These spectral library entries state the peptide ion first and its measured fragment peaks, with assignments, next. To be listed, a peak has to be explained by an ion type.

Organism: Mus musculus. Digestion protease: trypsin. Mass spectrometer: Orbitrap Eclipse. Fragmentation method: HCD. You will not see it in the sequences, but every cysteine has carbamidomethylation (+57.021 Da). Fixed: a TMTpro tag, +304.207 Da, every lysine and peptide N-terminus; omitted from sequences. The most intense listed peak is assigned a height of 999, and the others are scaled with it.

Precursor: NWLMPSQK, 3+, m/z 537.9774
-----
157.0970;91 internal PS-CO
159.0916;83 imm W
185.0919;78 internal PS
281.6799;54 y2-NH3++
305.2146;131 tag ion
333.7092;22 y3++
373.2264;35 y4-H2O++
373.7220;38 y4-NH3++
382.2351;214 y4++
391.2622;28 a1
419.2571;465 b1
451.3199;459 y1
561.3681;40 y2-H2O
562.3521;97 y2-NH3
577.3417;290 a2
579.3785;215 y2
605.3365;999 b2
648.3996;43 y3-H2O
649.3849;28 y3-NH3
666.4103;423 y3
690.4257;165 a3
701.3932;29 b3-NH3
718.4206;706 b3
745.4526;33 y4-H2O
763.4629;465 y4
821.4659;41 a4
849.4608;189 b4
894.5035;31 y5
-----
Confidence: 99%

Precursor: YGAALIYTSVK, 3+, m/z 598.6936
-----
136.0755;343 imm Y
237.1233;41 internal YT-CO
247.1078;36 internal YT-H2O
265.1184;43 internal YT
305.2144;137 tag ion
451.3196;919 y1
468.2777;60 b1
525.2993;46 b2
550.3881;264 y2
596.3361;201 b3
637.4199;274 y3
667.3726;842 b4
738.4671;206 y4
752.4614;70 a5
780.4565;999 b5
883.5195;37 y5-H2O
893.5403;340 b6
901.5302;111 y5
-----
Confidence: 99%

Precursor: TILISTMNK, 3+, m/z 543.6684
-----
171.0762;25 internal ST-H2O
189.0868;22 internal ST
305.2144;171 tag ion
406.2618;166 b1
451.3196;327 y1
491.3510;42 a2
501.3352;48 b2-H2O
519.3460;618 b2
548.3360;86 y2-NH3
565.3625;521 y2
604.4351;60 a3
632.4296;999 b3
679.3761;30 y3-NH3
696.4026;128 y3
717.5195;18 a4
745.5134;180 b4
797.4497;40 y4
814.5350;150 b5-H2O
832.5453;58 b5
884.4822;57 y5
915.5825;81 b6-H2O
933.5928;19 b6
-----
Confidence: 99%